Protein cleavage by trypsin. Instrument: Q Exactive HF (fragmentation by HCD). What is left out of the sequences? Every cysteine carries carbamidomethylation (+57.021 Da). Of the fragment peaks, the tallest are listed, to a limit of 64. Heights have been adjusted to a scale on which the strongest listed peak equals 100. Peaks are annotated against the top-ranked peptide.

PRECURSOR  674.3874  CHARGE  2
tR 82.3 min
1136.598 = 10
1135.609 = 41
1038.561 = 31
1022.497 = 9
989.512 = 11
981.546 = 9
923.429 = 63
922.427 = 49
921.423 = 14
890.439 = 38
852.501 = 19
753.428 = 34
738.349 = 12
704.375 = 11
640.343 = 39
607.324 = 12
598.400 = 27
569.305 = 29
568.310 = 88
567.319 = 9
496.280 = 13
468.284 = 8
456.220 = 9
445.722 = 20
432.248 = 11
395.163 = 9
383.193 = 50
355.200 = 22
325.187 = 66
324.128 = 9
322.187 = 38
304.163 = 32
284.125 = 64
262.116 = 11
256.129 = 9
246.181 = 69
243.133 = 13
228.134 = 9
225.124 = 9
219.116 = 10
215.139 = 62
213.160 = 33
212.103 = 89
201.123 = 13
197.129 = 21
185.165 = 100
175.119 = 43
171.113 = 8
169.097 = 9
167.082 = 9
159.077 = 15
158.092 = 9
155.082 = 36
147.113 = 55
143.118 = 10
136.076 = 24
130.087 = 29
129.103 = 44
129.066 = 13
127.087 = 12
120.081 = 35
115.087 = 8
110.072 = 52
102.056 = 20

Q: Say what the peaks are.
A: y1 +K (147.113); y2 +V (246.181); y4 +AD (432.248); y5 +H (569.305); y6 +A (640.343); y7 +I (753.428); y8 +V (852.501); y9 +E (981.546); y10 +G (1038.561); y11 +P (1135.609); y11 2+ (568.310); b2 +VL (213.160); b5 +PGE (496.280); y1-H2O (129.103); y1-NH3 (130.087); a2 (185.165); a5 (468.284); int. PGE (284.125); int. IAH (322.187); int. PGEV (383.193); int. PGEVIA (567.319); Imm-E (102.056); Imm-H (110.072)

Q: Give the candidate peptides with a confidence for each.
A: VLPGEVIAHADVK (prob. 99%)

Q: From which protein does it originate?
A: DNaJ domain (Prokaryotic heat shock protein) (dnj-12, O45502, Caenorhabditis elegans), residues 291 to 303.

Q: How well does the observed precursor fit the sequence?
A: The m/z calculates to 674.3852, so the error is +3.3 ppm.